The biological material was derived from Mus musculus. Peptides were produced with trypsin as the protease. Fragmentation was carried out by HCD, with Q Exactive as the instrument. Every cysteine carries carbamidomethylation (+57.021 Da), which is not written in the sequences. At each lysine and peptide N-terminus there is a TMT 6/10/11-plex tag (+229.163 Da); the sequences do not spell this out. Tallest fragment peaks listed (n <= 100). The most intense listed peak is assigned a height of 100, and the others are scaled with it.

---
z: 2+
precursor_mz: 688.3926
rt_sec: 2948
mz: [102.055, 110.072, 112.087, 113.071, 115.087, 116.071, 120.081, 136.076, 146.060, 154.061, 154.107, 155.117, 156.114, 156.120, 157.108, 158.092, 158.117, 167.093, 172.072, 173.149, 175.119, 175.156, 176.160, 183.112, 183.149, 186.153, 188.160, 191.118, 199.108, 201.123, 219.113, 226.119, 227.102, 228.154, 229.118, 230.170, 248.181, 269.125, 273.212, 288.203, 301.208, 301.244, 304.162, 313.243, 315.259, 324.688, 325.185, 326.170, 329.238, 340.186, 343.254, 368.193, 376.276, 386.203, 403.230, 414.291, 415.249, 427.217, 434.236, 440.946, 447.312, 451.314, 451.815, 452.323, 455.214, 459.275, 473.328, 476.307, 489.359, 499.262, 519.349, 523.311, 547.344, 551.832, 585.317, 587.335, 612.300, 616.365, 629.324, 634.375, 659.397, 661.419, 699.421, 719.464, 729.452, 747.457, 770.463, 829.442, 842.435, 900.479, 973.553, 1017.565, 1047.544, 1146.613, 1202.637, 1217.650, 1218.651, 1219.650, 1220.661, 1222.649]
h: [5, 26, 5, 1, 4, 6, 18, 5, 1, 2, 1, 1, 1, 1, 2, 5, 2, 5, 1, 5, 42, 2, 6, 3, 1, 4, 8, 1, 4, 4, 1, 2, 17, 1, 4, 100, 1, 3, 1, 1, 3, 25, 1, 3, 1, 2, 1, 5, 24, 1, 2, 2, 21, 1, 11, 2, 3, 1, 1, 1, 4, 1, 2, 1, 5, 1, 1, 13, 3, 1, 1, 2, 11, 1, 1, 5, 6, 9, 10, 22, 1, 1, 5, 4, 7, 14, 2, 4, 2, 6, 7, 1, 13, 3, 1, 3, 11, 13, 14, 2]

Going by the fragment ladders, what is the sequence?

The precursor at m/z 688.3926 with charge 2+ has a neutral mass of 1374.771 Da.

y series, reading in from the C-terminus, initial value water plus a proton (19.018):
y1 175.119: +156.101 = R
y2 304.162: +129.043 = E
y3 403.230: +99.068 = V
y5 629.324: +226.094 = a gap consistent with E + P
y7 829.442: +200.118 = a gap consistent with L/I + S, or T + V
y8 900.479: +71.037 = A
y9 1047.544: +147.065 = F
Final y -> MH+: 328.23 = V with the terminal +229.16

b ions, from the N-terminus, starting at a proton (1.007):
b1 329.238: +328.231 = V with the terminal +229.16
b2 476.307: +147.069 = F
b3 547.344: +71.037 = A
b4 634.375: +87.031 = S
b5 747.457: +113.082 = L/I
b7 973.553: +226.096 = a gap consistent with E + P
From the end of the b ladder to the whole peptide (MH+, less water): 384.21 = residues left unassigned

Reading, N- to C-terminus: VFASL(226.096 Da)VER (unresolved stretches are given as masses). L = Leu or Ile.

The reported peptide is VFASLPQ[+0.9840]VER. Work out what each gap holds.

- PQ[+0.9840]: calculated 226.095, observed 226.096
Calculated mass 1374.771 Da; observed 1374.771 Da.

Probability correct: 98%
Matched peaks: y1 = 175.119 | y2 = 304.162 | y3 = 403.230 | y5 = 629.324 | y7 = 829.442 | y8 = 900.479 | y9 = 1047.544 | b1 = 329.238 | b2 = 476.307 | b3 = 547.344 | b4 = 634.375 | b5 = 747.457 | b7 = 973.553 | y1-18 = 157.108 | y1-17 = 158.092 | y3-17 = 386.203 | y5-17 = 612.300 | b4-18 = 616.365 | b5-18 = 729.452 | a1 = 301.244 | a3 = 519.349 | a5 = 719.464 | int. PQ[+0.9840]V = 326.170 | int. LPQ[+0.9840] = 340.186 | int. SLPQ[+0.9840] = 427.217 | int. PQ[+0.9840]VE = 455.214 | immonium E = 102.055 | immonium R-17 = 112.087 | immonium F = 120.081 | tag ion = 230.170